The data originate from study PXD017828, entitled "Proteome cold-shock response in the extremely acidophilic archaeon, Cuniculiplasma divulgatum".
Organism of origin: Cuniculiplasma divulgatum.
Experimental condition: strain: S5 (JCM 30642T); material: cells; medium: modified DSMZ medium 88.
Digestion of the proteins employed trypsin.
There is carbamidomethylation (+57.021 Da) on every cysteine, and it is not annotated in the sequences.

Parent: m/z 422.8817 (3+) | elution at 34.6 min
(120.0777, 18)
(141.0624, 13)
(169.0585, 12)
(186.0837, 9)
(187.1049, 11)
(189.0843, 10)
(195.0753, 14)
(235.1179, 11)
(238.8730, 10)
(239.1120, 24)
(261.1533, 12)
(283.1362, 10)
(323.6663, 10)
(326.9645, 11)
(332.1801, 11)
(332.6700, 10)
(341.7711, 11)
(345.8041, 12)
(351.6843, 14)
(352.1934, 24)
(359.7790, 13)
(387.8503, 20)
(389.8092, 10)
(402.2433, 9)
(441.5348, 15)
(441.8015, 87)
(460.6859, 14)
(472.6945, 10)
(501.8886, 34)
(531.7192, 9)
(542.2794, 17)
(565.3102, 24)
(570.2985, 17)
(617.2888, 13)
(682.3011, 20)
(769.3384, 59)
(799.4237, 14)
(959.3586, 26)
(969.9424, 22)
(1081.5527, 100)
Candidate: ANPANPHYVQR (0.99)
Modifications: none; Chemical formula: C55H83N19O16; Intensity explained: 24%; Backbone bonds with an ion: 6 of 10; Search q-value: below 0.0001; From protein: Small ribosomal subunit protein eS8 (rps8e, A0A1N5TXX6); Protein positions: 82-92; Species: Cuniculiplasma divulgatum
Peak labels: y9 1081.55; y4 565.31; y6 799.42; y5²⁺ 351.68; b2-NH3 169.06; b3 283.14; y3 402.24; b2 186.08